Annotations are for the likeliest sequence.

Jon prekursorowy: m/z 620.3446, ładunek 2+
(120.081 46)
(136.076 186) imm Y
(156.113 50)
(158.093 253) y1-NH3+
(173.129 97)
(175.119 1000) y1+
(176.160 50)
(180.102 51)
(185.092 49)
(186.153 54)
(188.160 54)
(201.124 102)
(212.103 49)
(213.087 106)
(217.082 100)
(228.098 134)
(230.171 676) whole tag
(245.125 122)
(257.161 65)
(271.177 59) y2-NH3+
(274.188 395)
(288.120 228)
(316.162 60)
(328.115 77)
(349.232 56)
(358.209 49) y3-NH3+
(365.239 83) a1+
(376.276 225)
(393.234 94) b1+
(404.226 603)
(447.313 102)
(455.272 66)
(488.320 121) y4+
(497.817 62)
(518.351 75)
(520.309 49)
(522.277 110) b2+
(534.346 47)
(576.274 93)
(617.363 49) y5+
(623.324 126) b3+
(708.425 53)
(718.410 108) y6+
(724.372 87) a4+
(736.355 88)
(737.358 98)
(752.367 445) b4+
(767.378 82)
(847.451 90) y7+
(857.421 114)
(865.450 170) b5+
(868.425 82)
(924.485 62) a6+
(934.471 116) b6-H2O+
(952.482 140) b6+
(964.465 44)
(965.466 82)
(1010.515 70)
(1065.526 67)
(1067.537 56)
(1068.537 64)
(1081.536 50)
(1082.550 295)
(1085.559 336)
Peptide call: [TMT6plex]-YETELSLR
How sure: 0.99
Mods: a TMT 6/10/11-plex tag on the N-terminus
Formula: C52[13C]4H91N12[15N]O18
Theoretical neutral mass: 1238.6710 Da
Precursor error: +3.0 ppm
Bond coverage: 7 of 7
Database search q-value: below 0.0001
Order taken from the database: none

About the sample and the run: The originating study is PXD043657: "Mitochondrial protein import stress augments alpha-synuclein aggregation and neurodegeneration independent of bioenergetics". The specimen is from Mus musculus. Sample details: material: spinal cord, Triton X-100 insoluble fraction; extract: 0.5% Triton X-100 insoluble fraction. Peptides were generated by digestion with trypsin. These spectra were measured on Orbitrap Fusion Lumos.